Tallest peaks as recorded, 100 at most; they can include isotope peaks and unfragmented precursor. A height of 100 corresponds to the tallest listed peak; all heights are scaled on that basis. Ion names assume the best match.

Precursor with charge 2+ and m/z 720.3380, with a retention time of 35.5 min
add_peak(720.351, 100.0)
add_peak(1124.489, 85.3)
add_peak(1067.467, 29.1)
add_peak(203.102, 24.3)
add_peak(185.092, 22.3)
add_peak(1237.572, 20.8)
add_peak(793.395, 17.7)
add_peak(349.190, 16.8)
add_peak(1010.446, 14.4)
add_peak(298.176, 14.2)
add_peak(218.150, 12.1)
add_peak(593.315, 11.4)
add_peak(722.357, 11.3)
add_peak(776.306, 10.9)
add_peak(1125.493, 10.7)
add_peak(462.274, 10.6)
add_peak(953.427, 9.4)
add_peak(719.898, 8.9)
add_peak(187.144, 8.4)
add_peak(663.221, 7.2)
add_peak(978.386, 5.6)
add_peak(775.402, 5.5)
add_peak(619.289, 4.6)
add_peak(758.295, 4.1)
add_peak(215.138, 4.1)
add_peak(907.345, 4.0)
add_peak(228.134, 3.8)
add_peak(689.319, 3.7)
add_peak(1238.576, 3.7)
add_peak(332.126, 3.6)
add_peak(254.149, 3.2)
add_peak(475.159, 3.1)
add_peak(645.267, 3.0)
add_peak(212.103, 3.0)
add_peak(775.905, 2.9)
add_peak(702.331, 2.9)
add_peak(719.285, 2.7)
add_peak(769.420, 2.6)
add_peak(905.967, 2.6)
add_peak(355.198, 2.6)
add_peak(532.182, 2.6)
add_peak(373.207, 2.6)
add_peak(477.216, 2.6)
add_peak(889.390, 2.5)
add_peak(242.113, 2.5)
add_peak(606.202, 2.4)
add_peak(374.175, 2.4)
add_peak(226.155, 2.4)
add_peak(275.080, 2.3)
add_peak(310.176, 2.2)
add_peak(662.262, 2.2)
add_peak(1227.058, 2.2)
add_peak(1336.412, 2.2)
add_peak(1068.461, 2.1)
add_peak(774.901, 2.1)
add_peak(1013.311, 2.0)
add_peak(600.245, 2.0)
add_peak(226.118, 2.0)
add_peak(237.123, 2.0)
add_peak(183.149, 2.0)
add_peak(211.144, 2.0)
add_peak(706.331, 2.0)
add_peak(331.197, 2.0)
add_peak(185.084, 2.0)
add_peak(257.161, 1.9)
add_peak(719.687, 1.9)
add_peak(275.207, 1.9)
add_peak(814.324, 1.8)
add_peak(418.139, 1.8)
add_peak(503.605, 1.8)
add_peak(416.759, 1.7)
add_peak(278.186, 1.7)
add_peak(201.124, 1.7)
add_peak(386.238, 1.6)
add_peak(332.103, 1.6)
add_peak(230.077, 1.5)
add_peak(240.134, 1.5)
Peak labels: 218.150 y2+, 349.190 y3+, 462.274 y4+, 593.315 y5+, 722.357 y6+, 793.395 y7+, 953.427 y8+, 477.216 y8++, 1010.446 y9+, 1067.467 y10+, 1124.489 y11+, 1237.572 y12+, 619.289 y12++, 203.102 b2+, 373.207 b4+, 201.124 y2-NH3+, 185.092 b2-H2O+, 298.176 b3-H2O+, 355.198 b4-H2O+, 187.144 internal TL-CO, 215.138 internal TL, 228.134 internal LGG, 275.080 internal GGC(cam), 332.103 internal GGGC(cam), 332.126 internal AEM, 374.175 internal EMI, 418.139 internal GC(cam)AE, 1125.493 y11+ isotope, 1238.576 y12+ isotope
Peptide: TTLGGGC(cam)AEMIMAK (near certain, 99%)
Mods: carbamidomethylation on C7; Elemental formula: C58H102N16O20S3; Monoisotopic mass: 1438.6618 Da; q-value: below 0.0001; Observed mass: 1438.661 Da; Order not shown by the fragments: A13-K14

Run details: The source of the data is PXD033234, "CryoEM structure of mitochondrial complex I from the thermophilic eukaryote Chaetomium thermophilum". Sample origin: Thermochaetoides thermophila. Recorded for this sample: material: purified mitochondrial complex I. Enzymatic digestion was performed using trypsin. The peptide ions were fragmented by HCD; the mass spectrometer was Orbitrap Fusion Lumos.